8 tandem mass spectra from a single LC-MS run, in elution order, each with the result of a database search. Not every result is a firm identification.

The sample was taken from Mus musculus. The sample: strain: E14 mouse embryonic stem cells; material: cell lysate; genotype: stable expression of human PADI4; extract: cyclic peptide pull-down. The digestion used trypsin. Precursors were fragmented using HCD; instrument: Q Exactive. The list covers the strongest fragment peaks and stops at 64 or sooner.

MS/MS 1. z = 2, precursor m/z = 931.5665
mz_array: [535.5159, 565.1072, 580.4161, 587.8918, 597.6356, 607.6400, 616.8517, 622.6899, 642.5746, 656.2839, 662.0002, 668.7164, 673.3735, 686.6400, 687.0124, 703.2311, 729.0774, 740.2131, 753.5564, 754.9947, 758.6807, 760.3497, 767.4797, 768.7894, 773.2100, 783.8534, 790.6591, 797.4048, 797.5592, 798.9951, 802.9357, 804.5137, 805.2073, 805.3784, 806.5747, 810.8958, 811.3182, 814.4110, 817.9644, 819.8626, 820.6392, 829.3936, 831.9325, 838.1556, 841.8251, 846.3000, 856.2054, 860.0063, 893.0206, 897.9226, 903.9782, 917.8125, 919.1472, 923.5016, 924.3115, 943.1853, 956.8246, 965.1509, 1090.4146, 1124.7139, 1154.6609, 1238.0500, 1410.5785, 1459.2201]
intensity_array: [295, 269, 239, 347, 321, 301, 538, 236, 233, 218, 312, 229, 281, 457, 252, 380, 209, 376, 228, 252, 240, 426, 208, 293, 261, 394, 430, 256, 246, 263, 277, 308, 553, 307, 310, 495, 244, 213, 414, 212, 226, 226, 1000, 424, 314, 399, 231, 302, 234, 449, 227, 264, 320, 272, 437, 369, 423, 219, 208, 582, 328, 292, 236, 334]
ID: none found

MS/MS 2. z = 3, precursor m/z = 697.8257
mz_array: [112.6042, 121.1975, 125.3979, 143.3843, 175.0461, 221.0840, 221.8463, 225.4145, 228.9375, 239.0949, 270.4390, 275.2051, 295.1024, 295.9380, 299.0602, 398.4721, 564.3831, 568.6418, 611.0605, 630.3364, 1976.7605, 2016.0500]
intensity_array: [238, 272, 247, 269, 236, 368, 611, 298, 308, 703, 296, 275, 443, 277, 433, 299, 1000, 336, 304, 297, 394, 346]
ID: no peptide assigned

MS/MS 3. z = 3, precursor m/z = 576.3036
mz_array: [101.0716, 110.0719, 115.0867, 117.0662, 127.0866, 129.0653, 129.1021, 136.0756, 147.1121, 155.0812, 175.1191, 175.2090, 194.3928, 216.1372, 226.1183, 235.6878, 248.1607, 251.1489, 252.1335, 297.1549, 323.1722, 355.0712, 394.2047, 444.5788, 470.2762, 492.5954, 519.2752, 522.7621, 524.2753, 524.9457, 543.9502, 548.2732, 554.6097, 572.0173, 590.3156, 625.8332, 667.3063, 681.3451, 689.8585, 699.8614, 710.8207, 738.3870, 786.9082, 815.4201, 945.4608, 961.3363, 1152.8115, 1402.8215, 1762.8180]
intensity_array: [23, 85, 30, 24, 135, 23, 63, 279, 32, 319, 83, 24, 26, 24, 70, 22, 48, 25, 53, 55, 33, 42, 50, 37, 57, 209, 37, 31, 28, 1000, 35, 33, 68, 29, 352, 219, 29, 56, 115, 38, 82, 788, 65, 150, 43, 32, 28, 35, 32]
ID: PGPPQAPQGSSPRPPTR
How sure: 0.90
Peaks accounted for: Q immonium at 101.07, a2 at 127.09, b2 at 155.08, y1 at 175.12, internal PQ at 226.12, b3 at 252.13, internal PQA at 297.15, internal PPQ at 323.17, internal PPQA at 394.20, y4 at 470.28, y14^3 at 492.60, y15^3 at 524.95, y16^3 at 543.95, b6 at 548.27, y11^2 at 590.32, y12^2 at 625.83, y13-NH3^2 at 681.35, y13^2 at 689.86, y14^2 at 738.39, y15^2 at 786.91, y16^2 at 815.42

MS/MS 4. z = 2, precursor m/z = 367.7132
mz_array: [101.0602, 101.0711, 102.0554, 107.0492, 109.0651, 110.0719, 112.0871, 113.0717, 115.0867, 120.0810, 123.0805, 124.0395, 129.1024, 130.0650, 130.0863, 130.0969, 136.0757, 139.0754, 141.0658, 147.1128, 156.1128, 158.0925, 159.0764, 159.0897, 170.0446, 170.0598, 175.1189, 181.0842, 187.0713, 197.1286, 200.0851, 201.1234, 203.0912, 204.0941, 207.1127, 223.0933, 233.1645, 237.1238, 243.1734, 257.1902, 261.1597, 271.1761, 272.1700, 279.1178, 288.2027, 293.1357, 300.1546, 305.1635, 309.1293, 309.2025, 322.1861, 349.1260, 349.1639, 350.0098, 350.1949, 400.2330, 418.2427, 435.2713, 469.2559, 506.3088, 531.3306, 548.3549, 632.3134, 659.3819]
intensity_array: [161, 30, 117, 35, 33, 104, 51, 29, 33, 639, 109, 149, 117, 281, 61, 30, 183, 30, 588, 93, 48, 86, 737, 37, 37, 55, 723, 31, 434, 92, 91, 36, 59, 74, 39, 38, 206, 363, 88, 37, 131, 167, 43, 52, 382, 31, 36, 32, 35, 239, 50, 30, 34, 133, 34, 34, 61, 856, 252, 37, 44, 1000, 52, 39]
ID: no reliable match

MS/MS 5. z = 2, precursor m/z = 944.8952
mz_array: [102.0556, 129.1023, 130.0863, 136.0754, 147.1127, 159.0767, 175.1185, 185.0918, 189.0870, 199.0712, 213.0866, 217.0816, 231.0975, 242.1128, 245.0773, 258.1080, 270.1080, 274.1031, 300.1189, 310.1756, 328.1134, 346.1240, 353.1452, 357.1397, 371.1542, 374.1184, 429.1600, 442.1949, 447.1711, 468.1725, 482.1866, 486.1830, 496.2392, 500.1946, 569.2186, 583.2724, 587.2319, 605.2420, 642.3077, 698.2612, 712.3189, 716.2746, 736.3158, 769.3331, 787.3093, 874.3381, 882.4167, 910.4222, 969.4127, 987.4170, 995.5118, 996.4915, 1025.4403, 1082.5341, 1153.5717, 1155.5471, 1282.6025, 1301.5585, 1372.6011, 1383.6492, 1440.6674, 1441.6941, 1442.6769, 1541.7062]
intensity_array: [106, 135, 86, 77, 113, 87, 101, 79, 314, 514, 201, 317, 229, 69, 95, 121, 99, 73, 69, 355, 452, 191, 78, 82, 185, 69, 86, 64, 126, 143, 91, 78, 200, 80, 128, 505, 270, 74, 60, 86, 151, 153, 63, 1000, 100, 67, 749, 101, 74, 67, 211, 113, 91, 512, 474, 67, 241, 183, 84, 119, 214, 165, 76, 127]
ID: unassigned

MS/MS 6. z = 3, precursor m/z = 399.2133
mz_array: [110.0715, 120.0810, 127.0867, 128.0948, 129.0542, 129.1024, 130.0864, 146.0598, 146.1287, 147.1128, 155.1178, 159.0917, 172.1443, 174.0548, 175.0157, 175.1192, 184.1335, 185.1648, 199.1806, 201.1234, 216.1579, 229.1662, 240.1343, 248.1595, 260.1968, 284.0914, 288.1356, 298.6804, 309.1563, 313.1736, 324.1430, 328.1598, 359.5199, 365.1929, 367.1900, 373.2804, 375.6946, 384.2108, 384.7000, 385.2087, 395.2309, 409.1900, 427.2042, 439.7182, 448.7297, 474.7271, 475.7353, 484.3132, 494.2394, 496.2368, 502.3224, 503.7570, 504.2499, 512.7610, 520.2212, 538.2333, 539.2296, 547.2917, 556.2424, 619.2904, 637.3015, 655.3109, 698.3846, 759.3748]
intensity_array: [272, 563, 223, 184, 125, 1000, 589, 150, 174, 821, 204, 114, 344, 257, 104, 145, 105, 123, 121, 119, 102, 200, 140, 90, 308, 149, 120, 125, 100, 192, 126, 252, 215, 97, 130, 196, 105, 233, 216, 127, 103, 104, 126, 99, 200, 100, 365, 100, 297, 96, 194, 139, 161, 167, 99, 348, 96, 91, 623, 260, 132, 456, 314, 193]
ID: unassigned

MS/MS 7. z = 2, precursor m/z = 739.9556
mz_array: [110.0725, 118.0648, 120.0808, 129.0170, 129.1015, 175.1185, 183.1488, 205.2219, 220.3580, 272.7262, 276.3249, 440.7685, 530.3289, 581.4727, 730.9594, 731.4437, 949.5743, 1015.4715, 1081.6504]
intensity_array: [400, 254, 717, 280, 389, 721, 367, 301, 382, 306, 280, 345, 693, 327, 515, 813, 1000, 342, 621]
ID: QLRPILLDLLER
How sure: 0.90
Peaks accounted for: y1 at 175.12, y4 at 530.33, parent-H2O^2 at 730.96, parent-NH3^2 at 731.44, b8 at 949.57, y9 at 1081.65

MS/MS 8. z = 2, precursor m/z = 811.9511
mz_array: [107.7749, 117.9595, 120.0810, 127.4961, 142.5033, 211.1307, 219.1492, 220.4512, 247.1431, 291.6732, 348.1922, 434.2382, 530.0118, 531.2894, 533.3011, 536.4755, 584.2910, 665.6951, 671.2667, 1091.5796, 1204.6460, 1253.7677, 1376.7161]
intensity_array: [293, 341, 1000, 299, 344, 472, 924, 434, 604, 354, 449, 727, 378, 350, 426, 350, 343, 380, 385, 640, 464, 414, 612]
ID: FVIATSTKVDISDVK
How sure: 0.35
Peaks accounted for: F immonium at 120.08, a2 at 219.15, b2 at 247.14, y10 at 1091.58